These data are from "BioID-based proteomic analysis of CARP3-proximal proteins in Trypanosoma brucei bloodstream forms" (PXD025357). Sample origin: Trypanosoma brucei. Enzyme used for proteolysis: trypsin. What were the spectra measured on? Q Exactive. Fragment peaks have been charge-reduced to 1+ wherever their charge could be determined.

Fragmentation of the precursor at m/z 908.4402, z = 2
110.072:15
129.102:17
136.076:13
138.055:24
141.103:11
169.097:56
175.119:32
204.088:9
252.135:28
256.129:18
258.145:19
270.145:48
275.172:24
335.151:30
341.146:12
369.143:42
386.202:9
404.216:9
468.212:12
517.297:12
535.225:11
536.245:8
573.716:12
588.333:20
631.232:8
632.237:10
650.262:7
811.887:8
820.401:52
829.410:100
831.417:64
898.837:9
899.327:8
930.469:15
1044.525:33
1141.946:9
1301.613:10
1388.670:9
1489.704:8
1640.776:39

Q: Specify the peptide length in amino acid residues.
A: It contains 17 residues.

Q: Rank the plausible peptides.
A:
* SAPATSEQNVNEALEQK, probability 99%

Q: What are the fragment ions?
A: 129.102 y1-18; 141.103 internal-AP-28; 169.097 internal-AP; 252.135 internal-PAT-18; 256.129 b3; 258.145 y2-17; 270.145 internal-PAT; 275.172 y2; 386.202 y3-18; 404.216 y3; 517.297 y4; 588.333 y5; 820.401 y15-18^2+; 829.410 y15^2+; 831.417 y7; 1044.525 y9; 1301.613 y11; 1388.670 y12; 1489.704 y13; 1640.776 y15-17

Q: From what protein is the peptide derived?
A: adenylate cyclase (Tb07.2F2.270, Q57VK5), residues 89 to 105; number of other genes with the same peptide: 3.

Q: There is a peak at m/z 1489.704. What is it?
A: The peak at m/z 1489.704 is assigned to y13, which represents the last 13 residues (TSEQNVNEALEQK), charge 1+.

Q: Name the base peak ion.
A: The ion observed at m/z 829.410 is y15^2+. It represents the last 15 residues (PATSEQNVNEALEQK), charge 2+.

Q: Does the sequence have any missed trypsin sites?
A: None.